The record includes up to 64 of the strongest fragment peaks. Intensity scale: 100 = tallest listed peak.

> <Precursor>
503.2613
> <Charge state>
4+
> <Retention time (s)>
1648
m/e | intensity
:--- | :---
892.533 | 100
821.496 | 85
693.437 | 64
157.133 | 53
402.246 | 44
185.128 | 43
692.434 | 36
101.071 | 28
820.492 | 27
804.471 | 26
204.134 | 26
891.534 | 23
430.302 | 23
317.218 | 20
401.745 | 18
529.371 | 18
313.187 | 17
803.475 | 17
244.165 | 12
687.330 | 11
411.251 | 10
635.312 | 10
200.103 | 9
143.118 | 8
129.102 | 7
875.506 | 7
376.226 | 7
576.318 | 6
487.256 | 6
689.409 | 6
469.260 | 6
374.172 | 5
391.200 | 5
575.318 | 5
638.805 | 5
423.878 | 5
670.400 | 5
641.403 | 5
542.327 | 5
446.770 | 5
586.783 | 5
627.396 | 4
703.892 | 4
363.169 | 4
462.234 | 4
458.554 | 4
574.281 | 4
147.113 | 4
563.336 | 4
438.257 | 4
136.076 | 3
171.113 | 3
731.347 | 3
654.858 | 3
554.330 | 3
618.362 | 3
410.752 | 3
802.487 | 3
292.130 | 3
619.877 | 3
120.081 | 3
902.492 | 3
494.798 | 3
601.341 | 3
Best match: KRPAPSPEEFFERYTR
Estimated probability: 60%
Precursor neutral mass: 2009.016 Da
Ions assigned: y10^2 = 687.330, b11-NH3^2 = 635.312, y9^2 = 638.805, y10^3 = 458.554, y8^2 = 574.281, immonium Y = 136.076, immonium F = 120.081
Probable co-eluting peptide: IAQYVLLGK, charge 2, m/z 502.81; its peaks: y1 = 147.113, b2 = 185.128, y2 = 204.134, b3 = 313.187, y3 = 317.218, y4 = 430.302, y5 = 529.371, b5 = 575.318, y6 = 692.434, y7 = 820.492, y8 = 891.534

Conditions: Species sampled: Akkermansia muciniphila ATCC BAA-835. Digestion protease: trypsin. Acquisition: HCD on Orbitrap Exploris 480.